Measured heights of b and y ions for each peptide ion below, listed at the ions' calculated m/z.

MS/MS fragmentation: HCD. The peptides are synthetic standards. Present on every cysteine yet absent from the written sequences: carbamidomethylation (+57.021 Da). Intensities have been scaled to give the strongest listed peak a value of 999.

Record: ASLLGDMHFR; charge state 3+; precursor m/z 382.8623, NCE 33
#1 (762.335, 999) <y(6)+>
#2 (590.287, 589) <y(4)+>
#3 (459.246, 450) <y(3)+>
#4 (381.671, 420) <y(6)++>
#5 (322.187, 350) <y(2)+>
#6 (175.119, 310) <y(1)+>
#7 (875.419, 290) <y(7)+>
#8 (438.213, 260) <y(7)++>
#9 (295.647, 250) <y(4)++>
#10 (230.127, 220) <y(3)++>
#11 (159.076, 180) <b(2)+>
#12 (705.314, 170) <y(5)+>
#13 (353.160, 130) <y(5)++>

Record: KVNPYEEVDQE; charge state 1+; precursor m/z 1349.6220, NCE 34
#1 (1074.510, 999) <b(9)+>
#2 (860.415, 819) <b(7)+>
#3 (1008.416, 819) <y(8)+>
#4 (959.483, 779) <b(8)+>
#5 (731.372, 749) <b(6)+>
#6 (342.214, 559) <b(3)+>
#7 (602.330, 390) <b(5)+>
#8 (1202.569, 230) <b(10)+>
#9 (1122.459, 140) <y(9)+>
#10 (391.146, 120) <y(3)+>
#11 (276.119, 110) <y(2)+>
#12 (439.266, 100) <b(4)+>
#13 (748.300, 100) <y(6)+>
#14 (619.257, 80) <y(5)+>
#15 (228.171, 70) <b(2)+>
#16 (490.214, 70) <y(4)+>
#17 (911.363, 30) <y(7)+>

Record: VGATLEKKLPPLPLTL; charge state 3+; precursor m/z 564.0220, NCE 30
#1 (233.150, 999) <y(2)+>
#2 (624.390, 769) <b(12)++>
#3 (132.102, 759) <y(1)+>
#4 (729.458, 569) <b(14)++>
#5 (624.900, 519) <y(11)++>
#6 (672.916, 350) <b(13)++>
#7 (779.982, 230) <b(15)++>
#8 (157.097, 220) <b(2)+>
#9 (443.286, 200) <y(4)+>
#10 (228.134, 130) <b(3)+>
#11 (567.848, 120) <b(11)++>
#12 (795.995, 120) <y(15)++>
#13 (940.583, 120) <b(9)+>
#14 (329.182, 100) <b(4)+>
#15 (750.476, 90) <y(7)+>
#16 (470.795, 80) <b(9)++>
#17 (519.321, 80) <b(10)++>
#18 (442.266, 70) <b(5)+>
#19 (1247.772, 60) <b(12)+>
#20 (571.309, 50) <b(6)+>
#21 (827.499, 40) <b(8)+>
#22 (1248.793, 40) <y(11)+>
#23 (699.404, 30) <b(7)+>
#24 (767.484, 30) <y(14)++>
#25 (681.442, 20) <y(12)++>
#26 (731.966, 20) <y(13)++>
#27 (1037.635, 20) <b(10)+>
#28 (346.234, 10) <y(3)+>

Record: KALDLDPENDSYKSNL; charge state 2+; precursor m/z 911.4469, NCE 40
#1 (656.361, 999) <b(6)+>
#2 (428.250, 750) <b(4)+>
#3 (313.223, 625) <b(3)+>
#4 (461.272, 500) <y(4)+>
#5 (200.139, 333) <b(2)+>
#6 (541.334, 333) <b(5)+>
#7 (882.457, 125) <b(8)+>
#8 (246.145, 83) <y(2)+>
#9 (624.335, 83) <y(5)+>
#10 (1111.527, 83) <b(10)+>
#11 (1166.532, 83) <y(10)+>
#12 (711.367, 42) <y(6)+>

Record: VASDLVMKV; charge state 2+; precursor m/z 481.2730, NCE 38
#1 (246.181, 999) <y(2)+>
#2 (171.113, 839) <b(2)+>
#3 (377.222, 639) <y(3)+>
#4 (486.256, 290) <b(5)+>
#5 (476.290, 200) <y(4)+>
#6 (791.433, 190) <y(7)+>
#7 (862.470, 170) <y(8)+>
#8 (589.374, 140) <y(5)+>
#9 (118.086, 90) <y(1)+>
#10 (373.172, 90) <b(4)+>
#11 (258.145, 50) <b(3)+>
#12 (704.401, 50) <y(6)+>
#13 (844.460, 50) <b(8)+>

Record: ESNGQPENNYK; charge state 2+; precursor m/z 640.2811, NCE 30
#1 (764.357, 999) <y(6)+>
#2 (538.262, 80) <y(4)+>
#3 (949.437, 80) <y(8)+>
#4 (667.305, 50) <y(5)+>
#5 (382.682, 40) <y(6)++>
#6 (388.146, 40) <b(4)+>
#7 (147.113, 30) <y(1)+>
#8 (217.082, 30) <b(2)+>
#9 (310.176, 30) <y(2)+>
#10 (424.219, 30) <y(3)+>
#11 (516.205, 30) <b(5)+>
#12 (1063.480, 30) <y(9)+>
#13 (331.125, 20) <b(3)+>
#14 (892.416, 20) <y(7)+>

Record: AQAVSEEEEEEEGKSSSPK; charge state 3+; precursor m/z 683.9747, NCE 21
#1 (925.911, 999) <y(17)++>
#2 (840.858, 420) <y(15)++>
#3 (200.103, 330) <b(2)+>
#4 (890.392, 300) <y(16)++>
#5 (271.140, 160) <b(3)+>
#6 (370.208, 80) <b(4)+>
#7 (797.342, 50) <y(14)++>
#8 (732.820, 30) <y(13)++>
#9 (668.299, 10) <y(12)++>

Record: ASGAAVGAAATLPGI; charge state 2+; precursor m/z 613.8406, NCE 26
#1 (286.176, 999) <y(3)+>
#2 (457.241, 50) <b(6)+>
#3 (941.505, 50) <b(12)+>
#4 (358.172, 40) <b(5)+>
#5 (399.260, 40) <y(4)+>
#6 (585.299, 40) <b(8)+>
#7 (656.336, 40) <b(9)+>
#8 (727.373, 40) <b(10)+>
#9 (828.421, 40) <b(11)+>
#10 (189.123, 20) <y(2)+>
#11 (287.135, 20) <b(4)+>
#12 (514.262, 20) <b(7)+>
#13 (642.382, 20) <y(7)+>
#14 (770.441, 20) <y(9)+>
#15 (132.102, 10) <y(1)+>
#16 (571.345, 10) <y(6)+>

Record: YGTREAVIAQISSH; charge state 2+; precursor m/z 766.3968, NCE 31
#1 (156.077, 999) <y(1)+>
#2 (330.141, 360) <y(3)+>
#3 (243.109, 320) <y(2)+>
#4 (1089.569, 250) <b(10)+>
#5 (890.473, 170) <b(8)+>
#6 (1202.653, 170) <b(11)+>
#7 (1376.717, 170) <b(13)+>
#8 (961.510, 160) <b(9)+>
#9 (777.389, 150) <b(7)+>
#10 (1289.685, 130) <b(12)+>
#11 (443.225, 120) <y(4)+>
#12 (642.321, 90) <y(6)+>
#13 (545.288, 70) <b(10)++>
#14 (445.740, 50) <b(8)++>
#15 (481.259, 50) <b(9)++>
#16 (755.405, 40) <y(7)+>
#17 (571.283, 30) <y(5)+>
#18 (478.241, 20) <b(4)+>
#19 (601.830, 20) <b(11)++>
#20 (607.283, 20) <b(5)+>
#21 (678.321, 20) <b(6)+>
#22 (684.865, 20) <y(13)++>
#23 (645.346, 10) <b(12)++>
#24 (925.510, 10) <y(9)+>

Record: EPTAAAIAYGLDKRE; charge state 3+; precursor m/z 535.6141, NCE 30
#1 (603.828, 999) <y(11)++>
#2 (568.309, 709) <y(10)++>
#3 (476.248, 380) <y(8)++>
#4 (639.346, 360) <y(12)++>
#5 (532.790, 340) <y(9)++>
#6 (689.870, 340) <y(13)++>
#7 (717.389, 250) <y(6)+>
#8 (432.257, 220) <y(3)+>
#9 (951.489, 200) <y(8)+>
#10 (440.730, 180) <y(7)++>
#11 (880.452, 180) <y(7)+>
#12 (547.283, 70) <y(4)+>
#13 (359.198, 50) <y(6)++>
#14 (660.367, 50) <y(5)+>
#15 (304.162, 30) <y(2)+>
#16 (1064.573, 30) <y(9)+>
#17 (227.103, 20) <b(2)+>
#18 (148.060, 10) <y(1)+>
#19 (216.632, 10) <y(3)++>
#20 (541.262, 10) <b(6)+>
#21 (1135.611, 10) <y(10)+>

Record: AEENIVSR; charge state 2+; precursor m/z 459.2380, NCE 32
#1 (717.389, 999) <y(6)+>
#2 (361.219, 619) <y(3)+>
#3 (588.346, 539) <y(5)+>
#4 (201.087, 480) <b(2)+>
#5 (262.151, 380) <y(2)+>
#6 (474.303, 260) <y(4)+>
#7 (175.119, 240) <y(1)+>
#8 (846.432, 80) <y(7)+>
#9 (330.130, 40) <b(3)+>
#10 (444.173, 30) <b(4)+>
#11 (557.257, 20) <b(5)+>